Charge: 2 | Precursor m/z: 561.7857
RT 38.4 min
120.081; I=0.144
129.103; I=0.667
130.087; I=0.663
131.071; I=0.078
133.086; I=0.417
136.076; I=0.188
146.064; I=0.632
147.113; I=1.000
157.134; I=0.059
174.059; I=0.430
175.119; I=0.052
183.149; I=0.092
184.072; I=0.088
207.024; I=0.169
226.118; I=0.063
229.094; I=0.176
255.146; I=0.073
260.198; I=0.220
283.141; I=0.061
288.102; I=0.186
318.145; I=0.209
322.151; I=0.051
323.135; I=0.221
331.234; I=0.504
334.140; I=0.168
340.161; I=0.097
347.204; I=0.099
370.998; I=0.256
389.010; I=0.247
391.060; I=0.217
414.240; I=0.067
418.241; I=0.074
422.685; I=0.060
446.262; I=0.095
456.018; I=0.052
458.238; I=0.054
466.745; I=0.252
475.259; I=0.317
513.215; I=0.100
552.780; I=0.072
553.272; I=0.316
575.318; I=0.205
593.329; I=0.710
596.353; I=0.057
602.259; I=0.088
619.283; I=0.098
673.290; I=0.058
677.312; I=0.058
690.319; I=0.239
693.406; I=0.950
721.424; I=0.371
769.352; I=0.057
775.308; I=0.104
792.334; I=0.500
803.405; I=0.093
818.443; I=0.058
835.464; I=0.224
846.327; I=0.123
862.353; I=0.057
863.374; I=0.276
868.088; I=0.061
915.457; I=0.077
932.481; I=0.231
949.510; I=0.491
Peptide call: [Acetyl]-MNNKFDALK, probability 0.99
Modified residues: acetylation on the N-terminus
Monoisotopic mass: 1121.5539 Da
Precursor mass error: +2.6 ppm
Order not fixed by the main ion series: none
Marked peaks:
ion	m/z
immonium F	120.08
y1-H2O	129.10
y1-NH3	130.09
a1	146.06
y1	147.11
b1	174.06
internal-NN	229.09
y2	260.20
b2	288.10
y3	331.23
internal-FDA	334.14
y7 2+	418.24
y4	446.26
y8-NH3 2+	466.75
y8 2+	475.26
b4-NH3	513.22
parent-H2O 2+	552.78
parent-NH3 2+	553.27
y5-H2O	575.32
y5	593.33
b5	677.31
y6	721.42
b6-NH3	775.31
b6	792.33
y7-NH3	818.44
y7	835.46
b7	863.37
y8-NH3	932.48
y8	949.51

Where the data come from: The sample comes from Homo sapiens. Digestion: trypsin. Precursor fragmentation: HCD.